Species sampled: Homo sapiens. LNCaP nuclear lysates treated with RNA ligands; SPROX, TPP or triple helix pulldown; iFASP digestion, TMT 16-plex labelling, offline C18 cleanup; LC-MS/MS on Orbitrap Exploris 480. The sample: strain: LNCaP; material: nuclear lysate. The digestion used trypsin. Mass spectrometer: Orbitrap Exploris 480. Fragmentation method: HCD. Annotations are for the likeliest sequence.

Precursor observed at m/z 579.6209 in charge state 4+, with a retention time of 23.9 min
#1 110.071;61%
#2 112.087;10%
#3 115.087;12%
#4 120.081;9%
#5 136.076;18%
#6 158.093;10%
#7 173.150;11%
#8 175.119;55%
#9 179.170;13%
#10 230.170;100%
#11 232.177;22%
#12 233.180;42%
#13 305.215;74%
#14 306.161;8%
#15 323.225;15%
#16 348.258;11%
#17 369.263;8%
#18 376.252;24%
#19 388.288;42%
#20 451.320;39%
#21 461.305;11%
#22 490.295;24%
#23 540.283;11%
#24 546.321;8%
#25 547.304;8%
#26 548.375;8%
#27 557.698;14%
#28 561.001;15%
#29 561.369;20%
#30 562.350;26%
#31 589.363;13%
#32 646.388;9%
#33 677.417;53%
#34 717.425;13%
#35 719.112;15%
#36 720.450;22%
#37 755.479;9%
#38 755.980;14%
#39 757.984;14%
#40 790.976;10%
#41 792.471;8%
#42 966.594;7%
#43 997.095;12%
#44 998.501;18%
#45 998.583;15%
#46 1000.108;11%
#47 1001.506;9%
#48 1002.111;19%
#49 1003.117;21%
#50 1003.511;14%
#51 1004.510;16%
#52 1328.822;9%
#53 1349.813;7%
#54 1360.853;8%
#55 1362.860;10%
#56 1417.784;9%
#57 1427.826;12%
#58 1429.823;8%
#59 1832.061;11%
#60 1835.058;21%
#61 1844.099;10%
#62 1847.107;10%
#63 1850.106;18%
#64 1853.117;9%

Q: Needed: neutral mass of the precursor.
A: First m/z − 1.00728, then × 4: 2314.454 Da.

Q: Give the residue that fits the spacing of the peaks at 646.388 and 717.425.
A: The spacing comes out at 71.037. That corresponds to alanine (A), residue mass 71.037.

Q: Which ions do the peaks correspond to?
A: y3 at 677.417, b1 at 376.252, b2 at 490.295, b3 at 589.363, b4 at 646.388, b5 at 717.425, y2-18 at 562.350, a1 at 348.258, a3 at 561.369, cleaved tag at 305.215

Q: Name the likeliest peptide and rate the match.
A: (tmtpro)-ANVGAGK(tmtpro)K(tmtpro)PK(tmtpro)E
How sure: 99%

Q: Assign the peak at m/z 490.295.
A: The ion observed at m/z 490.295 is b2. It represents the first 2 residues (AN), charge 1+.

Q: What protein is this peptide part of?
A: Small ribosomal subunit protein eS24 (RPS24, P62847), residues 123 to 133.

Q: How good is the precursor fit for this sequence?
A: Compared with the calculated m/z (579.6192), the error amounts to +2.8 ppm.

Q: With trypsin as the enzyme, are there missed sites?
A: 2, namely after K7 and K10.